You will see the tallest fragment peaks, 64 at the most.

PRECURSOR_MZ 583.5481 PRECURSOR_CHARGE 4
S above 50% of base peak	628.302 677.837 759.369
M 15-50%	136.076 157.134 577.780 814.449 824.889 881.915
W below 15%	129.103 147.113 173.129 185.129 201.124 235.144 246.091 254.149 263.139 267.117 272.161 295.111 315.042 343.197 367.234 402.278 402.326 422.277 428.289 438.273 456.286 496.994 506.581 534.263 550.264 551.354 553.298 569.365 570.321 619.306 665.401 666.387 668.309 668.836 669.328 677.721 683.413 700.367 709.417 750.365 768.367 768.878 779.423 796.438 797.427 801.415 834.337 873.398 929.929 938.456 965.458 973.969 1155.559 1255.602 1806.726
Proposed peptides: {"LASLALNMYVTSEHTYDFKK": 0.99}
Modified residues: none
Chemical formula: C106H163N25O32S
Calculated mass: 2330.1617 Da
Precursor mass error: +0.7 ppm
Intensity explained: 90%
Protein's organism: Homo sapiens
Measured neutral mass: 2330.163 Da
Residues the ladder does not order: L1-A2, E13-H14, Y16-D17, F18-K19
Peaks accounted for: y1-H2O 129.10 | Y immonium 136.08 | y1 147.11 | a2 157.13 | SL-CO internal 173.13 | b2 185.13 | SL internal 201.12 | YV-CO internal 235.14 | NM internal 246.09 | b3-H2O 254.15 | YV internal 263.14 | MY-CO internal 267.12 | b3 272.16 | MY internal 295.11 | ASLA internal 343.20 | b4-H2O 367.23 | y3 422.28 | a5 428.29 | b5-H2O 438.27 | b5 456.29 | y12+++ 506.58 | y8++ 534.26 | y13+++ 550.26 | b6-H2O 551.35 | b6 569.37 | y9++ 577.78 | y10++ 628.30 | b7-H2O 665.40 | b7-NH3 666.39 | y11-H2O++ 668.84 | y11-NH3++ 669.33 | y11++ 677.84 | b7 683.41 | y5 700.37 | y12-H2O++ 750.37 | y12++ 759.37 | b8-H2O 796.44 | b8-NH3 797.43 | y6 801.42 | b8 814.45 | y13++ 824.89 | y14-NH3++ 873.40 | y14++ 881.92 | y16-NH3++ 965.46 | y16++ 973.97 | y10 1255.60

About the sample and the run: The sample was prepared from Homo sapiens. Acquired with HCD fragmentation.